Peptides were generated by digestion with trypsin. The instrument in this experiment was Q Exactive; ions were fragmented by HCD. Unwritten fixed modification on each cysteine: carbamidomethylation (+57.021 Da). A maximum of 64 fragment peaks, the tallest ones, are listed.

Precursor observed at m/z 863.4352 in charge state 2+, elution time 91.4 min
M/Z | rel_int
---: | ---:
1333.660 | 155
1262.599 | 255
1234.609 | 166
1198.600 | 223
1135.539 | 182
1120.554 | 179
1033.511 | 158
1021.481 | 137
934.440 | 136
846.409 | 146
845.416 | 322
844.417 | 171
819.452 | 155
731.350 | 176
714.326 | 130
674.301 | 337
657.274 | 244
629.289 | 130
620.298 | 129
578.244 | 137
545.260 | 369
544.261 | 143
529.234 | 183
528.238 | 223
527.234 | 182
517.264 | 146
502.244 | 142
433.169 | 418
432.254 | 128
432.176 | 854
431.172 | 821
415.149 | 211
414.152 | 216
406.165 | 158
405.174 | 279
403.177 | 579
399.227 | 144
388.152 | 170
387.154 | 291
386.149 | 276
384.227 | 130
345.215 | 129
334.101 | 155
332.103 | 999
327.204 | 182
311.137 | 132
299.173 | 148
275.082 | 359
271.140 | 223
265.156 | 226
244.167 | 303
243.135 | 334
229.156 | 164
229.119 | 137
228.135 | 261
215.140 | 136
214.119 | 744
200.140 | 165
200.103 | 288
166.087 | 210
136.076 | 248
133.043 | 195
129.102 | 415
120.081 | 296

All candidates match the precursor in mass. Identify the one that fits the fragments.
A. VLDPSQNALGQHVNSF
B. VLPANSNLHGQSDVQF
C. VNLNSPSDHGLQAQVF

C, peptide VNLNSPSDHGLQAQVF. Matches (b and y ions) = 2 for A, 2 for B and 9 for C.

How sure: secure
Annotated peaks: 120.08 = Imm-F, 166.09 = y1, 214.12 = b2, 265.16 = y2, 327.20 = b3, 502.24 = b10-H2O^2, 731.35 = b14^2, 1021.48 = b10, 1198.60 = y11, 1262.60 = b12, 1333.66 = b13